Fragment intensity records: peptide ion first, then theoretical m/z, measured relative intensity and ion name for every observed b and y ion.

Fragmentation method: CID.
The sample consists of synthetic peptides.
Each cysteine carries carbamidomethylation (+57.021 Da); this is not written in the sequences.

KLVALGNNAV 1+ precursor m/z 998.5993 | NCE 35
* 341.255 -> 0.050 [b3]
* 412.292 -> 0.080 [b4]
* 474.231 -> 0.030 [y5]
* 525.376 -> 0.500 [b5]
* 582.397 -> 0.170 [b6]
* 587.315 -> 0.250 [y6]
* 658.352 -> 0.230 [y7]
* 696.440 -> 0.200 [b7]
* 757.420 -> 0.100 [y8]
* 810.483 -> 0.400 [b8]
* 870.504 -> 0.060 [y9]
* 881.520 -> 1.000 [b9]

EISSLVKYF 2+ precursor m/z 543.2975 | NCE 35
* 166.086 -> 0.170 [y1]
* 243.134 -> 0.120 [b2]
* 329.150 -> 0.370 [y2]
* 330.166 -> 0.080 [b3]
* 378.718 -> 0.020 [y6++]
* 417.198 -> 0.010 [b4]
* 422.234 -> 0.090 [y7++]
* 457.245 -> 1.000 [y3]
* 460.758 -> 0.080 [b8++]
* 478.776 -> 0.020 [y8++]
* 530.282 -> 0.140 [b5]
* 556.313 -> 0.600 [y4]
* 629.350 -> 0.140 [b6]
* 669.397 -> 0.150 [y5]
* 756.429 -> 0.120 [y6]
* 757.445 -> 0.170 [b7]
* 843.461 -> 0.450 [y7]
* 920.509 -> 0.240 [b8]

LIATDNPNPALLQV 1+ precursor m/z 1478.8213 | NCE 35
* 628.330 -> 0.020 [b6]
* 640.403 -> 0.260 [y6]
* 725.383 -> 0.020 [b7]
* 754.446 -> 0.010 [y7]
* 839.426 -> 0.120 [b8]
* 851.499 -> 0.360 [y8]
* 936.479 -> 0.100 [b9]
* 965.541 -> 0.190 [y9]
* 1007.516 -> 0.260 [b10]
* 1080.568 -> 0.030 [y10]
* 1120.600 -> 0.740 [b11]
* 1181.616 -> 0.140 [y11]
* 1233.684 -> 1.000 [b12]
* 1252.653 -> 0.200 [y12]
* 1361.742 -> 0.730 [b13]

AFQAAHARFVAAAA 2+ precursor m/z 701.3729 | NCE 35
* 303.166 -> 0.010 [y4]
* 402.235 -> 0.020 [y5]
* 427.225 -> 0.040 [b8++]
* 489.246 -> 0.020 [b5]
* 500.759 -> 0.120 [b9++]
* 550.293 -> 0.170 [b10++]
* 585.812 -> 0.590 [b11++]
* 621.331 -> 0.590 [b12++]
* 626.305 -> 0.050 [b6]
* 656.849 -> 1.000 [b13++]
* 665.854 -> 0.130 [y13++]
* 776.441 -> 0.050 [y8]
* 853.443 -> 0.030 [b8]
* 913.500 -> 0.060 [y9]
* 984.537 -> 0.040 [y10]
* 1000.511 -> 0.020 [b9]
* 1099.580 -> 0.070 [b10]
* 1170.617 -> 0.010 [b11]

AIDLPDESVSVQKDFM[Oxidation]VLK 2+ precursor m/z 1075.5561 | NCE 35
* 300.155 -> 0.010 [b3]
* 359.265 -> 0.020 [y3]
* 413.239 -> 0.040 [b4]
* 506.301 -> 0.030 [y4]
* 510.292 -> 0.060 [b5]
* 625.319 -> 0.020 [b6]
* 653.369 -> 0.160 [y5]
* 691.862 -> 0.010 [b13++]
* 698.879 -> 0.030 [y12++]
* 754.362 -> 0.070 [b7]
* 763.400 -> 0.120 [y13++]
* 768.396 -> 0.100 [y6]
* 820.914 -> 0.060 [y14++]
* 822.909 -> 0.010 [b15++]
* 841.394 -> 0.030 [b8]
* 869.440 -> 0.460 [y15++]
* 896.491 -> 0.150 [y7]
* 925.982 -> 1.000 [y16++]
* 940.462 -> 0.060 [b9]
* 945.961 -> 0.060 [b17++]
* 983.496 -> 0.150 [y17++]
* 1002.503 -> 0.030 [b18++]
* 1024.550 -> 0.190 [y8]
* 1027.494 -> 0.030 [b10]
* 1040.038 -> 0.050 [y18++]
* 1123.618 -> 0.080 [y9]
* 1126.563 -> 0.030 [b11]
* 1210.650 -> 0.370 [y10]
* 1254.621 -> 0.030 [b12]
* 1309.718 -> 0.110 [y11]
* 1382.716 -> 0.020 [b13]
* 1396.750 -> 0.190 [y12]
* 1497.743 -> 0.240 [b14]
* 1525.793 -> 0.100 [y13]
* 1640.820 -> 0.040 [y14]
* 1644.812 -> 0.040 [b15]
* 1737.873 -> 0.290 [y15]
* 1791.847 -> 0.020 [b16]
* 1890.915 -> 0.030 [b17]

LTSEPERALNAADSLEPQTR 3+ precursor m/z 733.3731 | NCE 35
* 251.143 -> 0.020 [y4++]
* 276.167 -> 0.020 [y2]
* 315.664 -> 0.031 [y5++]
* 372.206 -> 0.031 [y6++]
* 407.209 -> 0.051 [b7++]
* 415.722 -> 0.031 [y7++]
* 431.214 -> 0.051 [b4]
* 473.235 -> 0.031 [y8++]
* 499.269 -> 0.061 [b9++]
* 501.278 -> 0.969 [y4]
* 508.754 -> 0.031 [y9++]
* 528.266 -> 0.031 [b5]
* 544.273 -> 0.041 [y10++]
* 556.291 -> 0.061 [b10++]
* 591.809 -> 0.153 [b11++]
* 601.294 -> 0.061 [y11++]
* 627.328 -> 0.265 [b12++]
* 630.321 -> 0.786 [y5]
* 657.309 -> 0.092 [b6]
* 684.841 -> 0.306 [b13++]
* 693.355 -> 0.102 [y13++]
* 743.405 -> 0.214 [y6]
* 771.405 -> 0.112 [y14++]
* 784.899 -> 0.408 [b15++]
* 813.410 -> 0.041 [b7]
* 830.437 -> 0.214 [y7]
* 835.926 -> 0.061 [y15++]
* 849.421 -> 1.000 [b16++]
* 884.447 -> 0.245 [b8]
* 897.947 -> 0.031 [b17++]
* 945.464 -> 0.347 [y8]
* 948.974 -> 0.051 [y17++]
* 961.976 -> 0.102 [b18++]
* 992.490 -> 0.194 [y18++]
* 997.531 -> 0.102 [b9]
* 1012.500 -> 0.082 [b19++]
* 1016.501 -> 0.082 [y9]
* 1043.014 -> 0.051 [y19++]
* 1087.538 -> 0.031 [y10]
* 1111.574 -> 0.020 [b10]
* 1182.611 -> 0.041 [b11]
* 1201.581 -> 0.010 [y11]
* 1253.648 -> 0.031 [b12]

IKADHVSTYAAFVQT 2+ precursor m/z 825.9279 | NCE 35
* 248.124 -> 0.020 [y2]
* 347.193 -> 0.020 [y3]
* 428.250 -> 0.010 [b4]
* 494.261 -> 0.030 [y4]
* 565.298 -> 0.030 [y5]
* 579.301 -> 0.030 [b11++]
* 636.335 -> 0.030 [y6]
* 652.835 -> 0.210 [b12++]
* 664.378 -> 0.100 [b6]
* 669.820 -> 0.010 [y12++]
* 702.370 -> 0.450 [b13++]
* 705.338 -> 0.010 [y13++]
* 751.410 -> 0.090 [b7]
* 766.399 -> 1.000 [b14++]
* 769.386 -> 0.020 [y14++]
* 799.398 -> 0.050 [y7]
* 852.457 -> 0.040 [b8]
* 900.446 -> 0.010 [y8]
* 987.478 -> 0.020 [y9]
* 1015.521 -> 0.090 [b9]
* 1086.547 -> 0.110 [y10]
* 1157.595 -> 0.150 [b11]
* 1223.605 -> 0.020 [y11]
* 1304.663 -> 0.160 [b12]
* 1403.732 -> 0.230 [b13]
* 1409.670 -> 0.020 [y13]

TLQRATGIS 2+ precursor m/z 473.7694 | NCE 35
* 215.139 -> 0.120 [b2]
* 219.134 -> 0.030 [y2]
* 276.155 -> 0.040 [y3]
* 343.198 -> 0.030 [b3]
* 364.706 -> 0.060 [b7++]
* 366.704 -> 0.040 [y7++]
* 377.203 -> 0.070 [y4]
* 421.248 -> 1.000 [b8++]
* 423.246 -> 0.020 [y8++]
* 448.240 -> 0.030 [y5]
* 499.299 -> 0.030 [b4]
* 570.336 -> 0.070 [b5]
* 604.341 -> 0.070 [y6]
* 671.383 -> 0.160 [b6]
* 728.405 -> 0.170 [b7]
* 732.400 -> 0.280 [y7]
* 841.489 -> 0.100 [b8]

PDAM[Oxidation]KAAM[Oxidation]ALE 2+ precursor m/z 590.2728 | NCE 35
* 213.087 -> 0.066 [b2]
* 261.145 -> 0.066 [y2]
* 284.124 -> 0.044 [b3]
* 332.182 -> 0.055 [y3]
* 375.197 -> 0.022 [y7++]
* 424.686 -> 0.055 [b8++]
* 431.159 -> 0.165 [b4]
* 460.204 -> 0.319 [b9++]
* 479.217 -> 0.066 [y4]
* 484.233 -> 0.022 [y9++]
* 516.746 -> 1.000 [b10++]
* 541.746 -> 0.044 [y10++]
* 550.254 -> 0.055 [y5]
* 559.254 -> 0.417 [b5]
* 621.291 -> 0.022 [y6]
* 630.292 -> 0.088 [b6]
* 701.329 -> 0.143 [b7]
* 749.386 -> 0.132 [y7]
* 848.364 -> 0.110 [b8]
* 896.422 -> 0.044 [y8]
* 919.401 -> 0.110 [b9]
* 967.459 -> 0.110 [y9]
* 1032.485 -> 0.066 [b10]
* 1082.486 -> 0.033 [y10]